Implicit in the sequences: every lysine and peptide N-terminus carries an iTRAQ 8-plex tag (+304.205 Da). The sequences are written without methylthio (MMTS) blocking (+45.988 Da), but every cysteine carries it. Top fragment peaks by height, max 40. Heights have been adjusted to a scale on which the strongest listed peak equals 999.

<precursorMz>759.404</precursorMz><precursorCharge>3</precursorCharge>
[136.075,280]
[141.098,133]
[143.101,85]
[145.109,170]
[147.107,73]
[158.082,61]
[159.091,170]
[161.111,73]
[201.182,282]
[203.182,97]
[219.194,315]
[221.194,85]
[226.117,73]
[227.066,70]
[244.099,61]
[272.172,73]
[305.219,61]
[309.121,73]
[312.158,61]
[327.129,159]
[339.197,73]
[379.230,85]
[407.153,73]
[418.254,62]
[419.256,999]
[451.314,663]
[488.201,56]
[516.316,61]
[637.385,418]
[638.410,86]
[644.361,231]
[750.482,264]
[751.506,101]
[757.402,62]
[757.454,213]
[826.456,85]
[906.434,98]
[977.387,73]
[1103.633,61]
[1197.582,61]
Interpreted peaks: 451.314 (y1 +K), 637.385 (y2 +W), 750.482 (y3 +L), 419.256 (b1 +N), 516.316 (b2 +P), 644.361 (b3 +Q), 757.454 (b4 +L), 906.434 (b5 +C), 1197.582 (b7 +YQ), 226.117 (internal PQ), 488.201 (internal PQLC), 136.075 (immonium Y), 159.091 (immonium W)
Candidates: {"NPQLCYQDTILWK": "confident, 99%"}
PTMs: only the fixed ones
Formula: C89[13C]14H162N24[15N]2O27S2
Theoretical neutral mass: 2275.1955 Da
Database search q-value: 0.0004
From protein: Receptor tyrosine-protein kinase erbB-2 (ERBB2, P04626)
Residues: 158-170
Neutral mass: 2275.190 Da
Order taken from the database: Y6-Q7, D8-I10

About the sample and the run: The sample was prepared from Homo sapiens. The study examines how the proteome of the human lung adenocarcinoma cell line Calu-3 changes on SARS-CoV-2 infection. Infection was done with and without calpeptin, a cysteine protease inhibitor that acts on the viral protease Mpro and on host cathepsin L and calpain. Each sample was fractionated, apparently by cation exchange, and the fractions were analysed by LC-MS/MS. Conditions of this sample: strain: Calu-3; material: cells. The enzyme used for digestion was trypsin. Tandem mass spectra were obtained on TripleTOF 5600.